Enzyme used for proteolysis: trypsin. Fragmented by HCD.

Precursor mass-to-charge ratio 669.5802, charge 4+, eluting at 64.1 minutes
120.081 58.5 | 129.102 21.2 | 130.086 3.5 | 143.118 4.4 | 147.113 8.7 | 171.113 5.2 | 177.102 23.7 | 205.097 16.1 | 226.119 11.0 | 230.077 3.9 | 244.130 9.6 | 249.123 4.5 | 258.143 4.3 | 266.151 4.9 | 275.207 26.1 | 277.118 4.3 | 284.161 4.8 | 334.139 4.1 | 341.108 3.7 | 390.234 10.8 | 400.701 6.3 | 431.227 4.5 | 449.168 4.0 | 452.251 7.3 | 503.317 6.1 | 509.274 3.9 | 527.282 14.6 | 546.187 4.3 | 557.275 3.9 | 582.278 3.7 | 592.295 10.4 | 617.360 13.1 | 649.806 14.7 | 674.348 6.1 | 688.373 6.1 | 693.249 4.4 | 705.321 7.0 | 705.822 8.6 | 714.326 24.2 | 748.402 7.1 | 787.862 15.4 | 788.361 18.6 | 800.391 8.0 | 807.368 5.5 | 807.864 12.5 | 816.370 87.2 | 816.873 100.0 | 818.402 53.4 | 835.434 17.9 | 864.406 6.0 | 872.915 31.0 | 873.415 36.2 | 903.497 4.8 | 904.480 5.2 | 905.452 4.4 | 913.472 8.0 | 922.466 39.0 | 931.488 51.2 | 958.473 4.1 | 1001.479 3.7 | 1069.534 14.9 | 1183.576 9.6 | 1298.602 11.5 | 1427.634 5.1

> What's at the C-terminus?
K, that is, lysine.

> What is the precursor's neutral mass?
2674.292 Da, from (m/z − 1.00728) × 4.

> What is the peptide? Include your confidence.
DKPSVFSGLLGFEDNFSSMNLDKK, 99%

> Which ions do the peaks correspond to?
120.081	immonium F
129.102	y1-H2O
130.086	y1-NH3
143.118	GL-CO internal
147.113	y1
171.113	GL internal
177.102	GF-CO internal
205.097	GF internal
226.119	b2-H2O
230.077	DN internal
244.130	b2
249.123	FE-CO internal
258.143	SGL internal
266.151	PSV-H2O internal
275.207	y2
277.118	FE internal
284.161	PSV internal
334.139	GFE internal
390.234	y3
400.701	b8-H2O 2+
431.227	PSVF internal
449.168	GFED internal
503.317	y4
509.274	b5-H2O
527.282	b5
582.278	y15 3+
592.295	y10 2+
617.360	y5
649.806	y11 2+
674.348	b6
705.321	y12-H2O 2+
705.822	y12-H2O 2+ 13C
714.326	y12 2+
748.402	y6
787.862	y13 2+
788.361	y13 2+ 13C
800.391	b8-H2O
807.368	y14-H2O 2+
807.864	y14-NH3 2+
816.370	y14 2+
816.873	y14 2+ 13C
818.402	b8
835.434	y7
864.406	y15-NH3 2+
872.915	y15 2+
873.415	y15 2+ 13C
903.497	a9
913.472	b9-H2O
922.466	y8
931.488	b9
1001.479	y18 2+
1069.534	y9
1183.576	y10
1298.602	y11
1427.634	y12

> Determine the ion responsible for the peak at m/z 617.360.
mz=617.360; ion=y5; description=the last 5 residues (NLDKK), charge 1+

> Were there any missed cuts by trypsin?
Missed cleavage count: 1; located after K23.

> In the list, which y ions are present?
y1, y2, y3, y4, y5, y6, y7, y8, y9, y10, y11, y12, y13, y14, y15 and y18.